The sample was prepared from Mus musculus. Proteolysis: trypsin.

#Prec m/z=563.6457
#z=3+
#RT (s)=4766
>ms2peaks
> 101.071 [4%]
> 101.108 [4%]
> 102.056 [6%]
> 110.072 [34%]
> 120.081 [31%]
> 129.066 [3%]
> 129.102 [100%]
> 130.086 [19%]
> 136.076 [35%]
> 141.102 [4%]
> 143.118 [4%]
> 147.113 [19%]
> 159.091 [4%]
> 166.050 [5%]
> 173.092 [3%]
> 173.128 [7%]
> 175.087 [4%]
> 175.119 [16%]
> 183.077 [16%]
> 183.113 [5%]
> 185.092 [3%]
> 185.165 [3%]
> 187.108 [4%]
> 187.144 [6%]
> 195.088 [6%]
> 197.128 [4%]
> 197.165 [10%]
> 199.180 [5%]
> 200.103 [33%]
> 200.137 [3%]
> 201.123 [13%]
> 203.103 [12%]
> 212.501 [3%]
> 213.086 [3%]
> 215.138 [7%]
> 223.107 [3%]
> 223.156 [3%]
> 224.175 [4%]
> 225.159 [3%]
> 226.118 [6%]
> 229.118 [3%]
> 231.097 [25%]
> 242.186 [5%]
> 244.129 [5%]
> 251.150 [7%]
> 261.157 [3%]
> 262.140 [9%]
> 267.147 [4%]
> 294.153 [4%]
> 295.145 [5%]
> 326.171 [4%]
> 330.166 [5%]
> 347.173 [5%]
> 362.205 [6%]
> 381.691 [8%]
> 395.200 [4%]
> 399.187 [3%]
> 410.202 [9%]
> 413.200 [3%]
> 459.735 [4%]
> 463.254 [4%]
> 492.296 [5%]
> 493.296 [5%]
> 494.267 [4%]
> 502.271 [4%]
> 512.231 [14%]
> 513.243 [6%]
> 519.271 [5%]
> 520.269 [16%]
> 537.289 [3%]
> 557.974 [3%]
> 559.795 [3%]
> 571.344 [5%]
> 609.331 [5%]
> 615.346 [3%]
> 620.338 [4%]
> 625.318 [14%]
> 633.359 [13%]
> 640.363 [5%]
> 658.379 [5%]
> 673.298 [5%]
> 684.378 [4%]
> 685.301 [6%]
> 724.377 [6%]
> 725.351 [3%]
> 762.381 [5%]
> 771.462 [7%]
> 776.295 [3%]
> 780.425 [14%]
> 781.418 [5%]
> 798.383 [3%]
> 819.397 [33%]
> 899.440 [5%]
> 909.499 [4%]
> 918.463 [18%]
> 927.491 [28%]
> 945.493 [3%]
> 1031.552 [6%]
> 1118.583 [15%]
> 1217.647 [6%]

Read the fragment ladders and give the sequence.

The 3+ precursor at m/z 563.6457 corresponds to a neutral mass of 1687.915 Da.

Stepping through the y ions from the C-terminus, beginning from water plus a proton (19.018):
y1 147.113: +128.095 = K
y2 262.140: +115.027 = D
y4 512.231: +250.091 = possibly S + Y
y5 625.318: +113.087 = L/I
y6 762.381: +137.063 = H
y7 819.397: +57.016 = G
y8 918.463: +99.066 = V
y9 1031.552: +113.089 = L/I
y10 1118.583: +87.031 = S
y11 1217.647: +99.064 = V
Whole peptide (MH+) minus the last y ion: 471.28 = a gap, left open

Stepping through the b ions from the N-terminus, beginning from a proton (1.007):
b2 242.186: +241.179 = possibly K + L/I
b ion 571.344: +329.158 = a gap, left open
b ion 658.379: +87.035 = S
b ion 771.462: +113.083 = L/I

b 242.186 plus y 1217.647 differs from the neutral mass plus two protons by 230.10 = possibly E + T, or M + V

So far the sequence reads [241.179][230.10]VSLVGHL[250.091]DK, with masses in place of the unread parts. I and L are not distinguished.

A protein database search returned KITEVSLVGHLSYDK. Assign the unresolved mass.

241.179 Da is KI, whose residues add up to 241.179.
230.10 Da is TE, whose residues add up to 230.090.
250.091 Da is SY, whose residues add up to 250.095.
Total: 1687.914 Da calculated, 1687.915 Da from the precursor.

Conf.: near certain
Matched peaks:
y1-H2O	129.102
Imm-Y	136.076
Imm-H	110.072
y7	819.397
y1	147.113
y1-NH3	130.086
y8	918.463
y10	1118.583
y5	625.318
y4	512.231
y2	262.140
y7++	410.202
y6++	381.691
b7	771.462
y13++	724.377
Imm-E	102.056
y11	1217.647
y9	1031.552
b6-H2O	640.363
b2	242.186
y11++	609.331
y6	762.381
y2-H2O	244.129
int. TEV	330.166
b5	571.344
b6	658.379
b2-H2O	224.175
int. VGH	294.153
y8++	459.735
a1	101.108
int. GHLS	395.200
p-NH3+++	557.974
b2-NH3	225.159
y10++	559.795